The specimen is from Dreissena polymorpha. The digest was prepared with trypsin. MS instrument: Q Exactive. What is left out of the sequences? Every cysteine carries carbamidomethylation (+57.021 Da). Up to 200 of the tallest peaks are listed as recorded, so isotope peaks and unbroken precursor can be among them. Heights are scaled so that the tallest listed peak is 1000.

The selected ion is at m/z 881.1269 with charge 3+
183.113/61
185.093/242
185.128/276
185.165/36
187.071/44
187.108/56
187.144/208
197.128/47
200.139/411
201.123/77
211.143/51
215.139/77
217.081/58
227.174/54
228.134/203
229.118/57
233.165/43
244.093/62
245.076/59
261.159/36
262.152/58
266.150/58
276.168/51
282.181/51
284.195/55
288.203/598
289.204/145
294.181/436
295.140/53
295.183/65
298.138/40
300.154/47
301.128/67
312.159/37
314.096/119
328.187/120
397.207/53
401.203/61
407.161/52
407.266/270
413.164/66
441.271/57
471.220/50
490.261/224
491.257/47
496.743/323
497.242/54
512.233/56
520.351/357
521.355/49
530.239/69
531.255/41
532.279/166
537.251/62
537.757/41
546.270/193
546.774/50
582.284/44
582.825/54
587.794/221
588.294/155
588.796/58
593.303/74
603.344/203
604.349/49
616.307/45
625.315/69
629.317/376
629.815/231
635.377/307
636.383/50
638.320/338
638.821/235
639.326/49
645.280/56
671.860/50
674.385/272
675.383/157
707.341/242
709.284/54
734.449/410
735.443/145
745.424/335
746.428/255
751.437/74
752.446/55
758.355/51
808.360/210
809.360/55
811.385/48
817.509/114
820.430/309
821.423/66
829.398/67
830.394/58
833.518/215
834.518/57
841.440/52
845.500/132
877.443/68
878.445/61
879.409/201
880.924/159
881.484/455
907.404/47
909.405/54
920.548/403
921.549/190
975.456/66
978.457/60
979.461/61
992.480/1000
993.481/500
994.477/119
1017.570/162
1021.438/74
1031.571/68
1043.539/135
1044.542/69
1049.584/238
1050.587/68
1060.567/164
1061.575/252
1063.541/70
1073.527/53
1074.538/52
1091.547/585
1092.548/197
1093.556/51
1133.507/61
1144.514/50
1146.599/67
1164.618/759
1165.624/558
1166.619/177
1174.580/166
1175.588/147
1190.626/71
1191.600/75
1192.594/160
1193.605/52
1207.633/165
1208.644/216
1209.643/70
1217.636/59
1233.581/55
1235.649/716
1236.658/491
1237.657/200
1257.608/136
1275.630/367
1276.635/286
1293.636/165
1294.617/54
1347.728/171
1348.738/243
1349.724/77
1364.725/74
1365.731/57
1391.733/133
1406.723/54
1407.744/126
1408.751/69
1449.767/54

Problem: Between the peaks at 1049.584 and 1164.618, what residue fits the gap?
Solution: They sit 115.034 apart, and that matches aspartate (D) (residue mass 115.027).

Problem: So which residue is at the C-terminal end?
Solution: It is lysine (K).

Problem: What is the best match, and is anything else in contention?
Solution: IAVGDHNIGDVTTLADESVVDLLFK (99%)

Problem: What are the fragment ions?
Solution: 992.480 (b10); 1164.618 (y10); 1235.649 (y11); 1091.547 (b11); 1165.624 (y10 M+1); 993.481 (b10 M+1); 1236.658 (y11 M+1); 294.181 (y2); 200.139 (int(NI-28)); 734.449 (y6); 920.548 (y8); 1275.630 (b13-18); 520.351 (y4); 638.320 (b13-18(2+)); 496.743 (b10(2+)); 820.430 (b8); 635.377 (y5); 1276.635 (b13-18 M+1); 185.128 (b2); 407.266 (y3); 1348.738 (y12); 707.341 (b7); 1049.584 (y9); 638.821 (b13-18(2+) M+1); 587.794 (b12-18(2+)); 833.518 (y7); 187.144 (int(TL-28)); 228.134 (int(NI)); 1237.657 (y11 M+2); 1092.548 (b11 M+1); 546.270 (b11(2+)); 921.549 (y8 M+1); 1166.619 (y10 M+2); 1174.580 (b23(2+)); 1293.636 (b13); 1192.594 (b12); 588.294 (b12-18(2+) M+1); 328.187 (int(VDL)); 994.477 (b10 M+2); 215.139 (int(TL)); 201.123 (int(VT)); 593.303 (b6); 877.443 (b9); 1031.571 (y9-18); 1050.587 (y9 M+1); 1146.599 (y10-18); 975.456 (b10-17); 295.183 (y2 M+1); 878.445 (b9 M+1); 183.113 (int(VT-18)); 401.203 (int(TLAD)); 245.076 (int(DE)); 1217.636 (y11-18); 217.081 (int(ES)); 588.796 (b12-18(2+) M+2); 441.271 (int(VDLL)); 834.518 (y7 M+1); 229.118 (int(DL)); 187.108 (int(SV)); 284.195 (b3); 497.242 (b10(2+) M+1); 1449.767 (y13); 227.174 (int(LL)); 1406.723 (b14); 1073.527 (b11-18); 1074.538 (b11-18 M+1); 1193.605 (b12 M+1); 1093.556 (b11 M+2); 276.168 (y2-18); 636.383 (y5 M+1); 546.774 (b11(2+) M+1); 521.355 (y4 M+1); 639.326 (b13-18(2+) M+2); 300.154 (int(LAD)); 197.128 (int(TL-18)); 187.071 (int(AD)); 233.165 (int(LF-28)); 261.159 (int(LF))

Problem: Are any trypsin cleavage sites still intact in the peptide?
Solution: There are none.

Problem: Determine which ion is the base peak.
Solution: For m/z 992.480, the assignment is b10: the first 10 residues (IAVGDHNIGD), charge 1+.